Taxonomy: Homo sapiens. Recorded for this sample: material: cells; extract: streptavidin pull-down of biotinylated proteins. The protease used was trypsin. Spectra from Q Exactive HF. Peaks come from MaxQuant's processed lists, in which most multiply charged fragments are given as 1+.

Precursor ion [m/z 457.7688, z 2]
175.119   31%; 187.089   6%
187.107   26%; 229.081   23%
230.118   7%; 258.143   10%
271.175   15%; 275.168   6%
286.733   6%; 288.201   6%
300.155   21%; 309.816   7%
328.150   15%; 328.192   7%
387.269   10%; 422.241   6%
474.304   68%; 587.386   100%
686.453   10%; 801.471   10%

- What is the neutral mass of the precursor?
  Using (m/z − 1.00728) × 2, the mass is 913.523 Da.

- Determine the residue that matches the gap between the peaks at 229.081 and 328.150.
  The gap equals 99.069 and corresponds to valine (V), which has a residue mass of 99.068.

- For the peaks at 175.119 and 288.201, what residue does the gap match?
  The interval measures 113.082 and matches leucine or isoleucine (L/I), residue mass 113.084.

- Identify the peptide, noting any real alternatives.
  1. (ac)-ADVLSVLR | confident, 99%

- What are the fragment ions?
  y5+ 587.39, y4+ 474.30, y1+ 175.12, int SV 187.11, b2+ 229.08, a3+ 300.16, b3+ 328.15, y2-NH3+ 271.18, y7+ 801.47, y6+ 686.45, y3+ 387.27, y2+ 288.20